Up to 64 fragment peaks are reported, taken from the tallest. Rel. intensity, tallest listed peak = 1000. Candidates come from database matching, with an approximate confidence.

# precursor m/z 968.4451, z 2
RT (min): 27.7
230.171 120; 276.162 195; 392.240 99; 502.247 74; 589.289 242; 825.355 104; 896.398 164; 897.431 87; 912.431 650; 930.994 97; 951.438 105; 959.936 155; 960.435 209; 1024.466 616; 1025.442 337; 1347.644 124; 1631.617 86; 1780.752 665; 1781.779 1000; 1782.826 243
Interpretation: (+304.21)-SGC(+57.02)SEAQPPESPETR, probability 90%
Formula: C72[13C]7H127N21[15N]2O31S | Calculated mass: 1934.8965 Da | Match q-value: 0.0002 | Order not fixed by the main ion series: G2-E5, P8-E10, P12-E13, T14-R15
Peaks accounted for: 276.162 -> y2, 392.240 -> b1, 502.247 -> y4, 589.289 -> y5, 825.355 -> b5, 896.398 -> b6, 912.431 -> y8, 959.936 -> parent-NH3(2+), 960.435 -> parent-NH3(2+) M+1, 1024.466 -> b7

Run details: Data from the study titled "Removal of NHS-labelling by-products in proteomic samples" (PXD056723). Species in the dataset: Homo sapiens and Bos taurus. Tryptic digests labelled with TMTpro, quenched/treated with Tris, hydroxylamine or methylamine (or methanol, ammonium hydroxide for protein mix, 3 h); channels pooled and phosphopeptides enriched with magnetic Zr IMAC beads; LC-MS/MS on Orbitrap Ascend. Sample details: strain: Expi293; material: cell line tryptic peptides; treatment: Tris quench. Digestion: trypsin. Instrument = Orbitrap Ascend; fragmentation = HCD.